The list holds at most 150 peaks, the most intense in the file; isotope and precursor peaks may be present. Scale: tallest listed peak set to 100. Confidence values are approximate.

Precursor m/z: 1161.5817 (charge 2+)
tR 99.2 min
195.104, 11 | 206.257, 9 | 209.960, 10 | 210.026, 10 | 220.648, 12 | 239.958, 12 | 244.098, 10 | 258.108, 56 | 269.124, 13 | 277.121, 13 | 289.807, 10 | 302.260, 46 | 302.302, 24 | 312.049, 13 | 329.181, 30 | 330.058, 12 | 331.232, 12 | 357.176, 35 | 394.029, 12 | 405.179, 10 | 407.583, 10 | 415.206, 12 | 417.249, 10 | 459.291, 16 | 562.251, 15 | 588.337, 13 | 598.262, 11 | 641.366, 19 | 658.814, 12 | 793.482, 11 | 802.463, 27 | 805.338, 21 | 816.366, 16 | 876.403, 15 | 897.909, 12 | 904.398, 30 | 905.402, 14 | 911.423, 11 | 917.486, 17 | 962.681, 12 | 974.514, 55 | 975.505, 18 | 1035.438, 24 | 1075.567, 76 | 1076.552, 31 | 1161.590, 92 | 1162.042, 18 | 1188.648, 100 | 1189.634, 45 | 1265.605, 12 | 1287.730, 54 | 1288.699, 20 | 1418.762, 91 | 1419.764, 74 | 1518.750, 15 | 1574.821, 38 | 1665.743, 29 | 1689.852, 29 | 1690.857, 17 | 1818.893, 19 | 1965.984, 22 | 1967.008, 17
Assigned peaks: 258.108 b3, 329.181 a4, 331.232 y3, 357.176 b4, 459.291 y4, 588.337 y5, 802.463 y7, 805.338 b8, 876.403 a9, 904.398 b9, 905.402 b9 13C, 917.486 y8, 974.514 y9, 1035.438 b10, 1075.567 y10, 1188.648 y11, 1287.730 y12, 1418.762 y13, 1419.764 y13 13C, 1574.821 y15, 1689.852 y16, 1690.857 y16 13C, 1818.893 y17, 1965.984 y18
Best hit: ADAVFEDGVMVLTGDTIEQAIK
P(correct): 99%
Elemental formula: C101H164N24O36S
Calculated mass: 2321.1461 Da
Mass error: +1.2 ppm
Backbone bonds with an ion: 16 of 21
Protein match: protein disulfide-isomerase (Pdi5, D8LG24)
Species: Ectocarpus siliculosus
Precursor neutral mass: 2321.149 Da

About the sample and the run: Derived from Ectocarpus siliculosus. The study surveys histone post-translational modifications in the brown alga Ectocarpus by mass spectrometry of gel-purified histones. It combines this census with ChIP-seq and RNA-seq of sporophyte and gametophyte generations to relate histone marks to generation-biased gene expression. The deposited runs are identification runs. Recorded for this sample: strain: Ec32; material: histones from isolated nuclei; extract: acid-extracted histones, SDS-PAGE gel band, protease digest. The digest was prepared with trypsin. Instrument used: Q Exactive HF-X. Fragmentation used: HCD.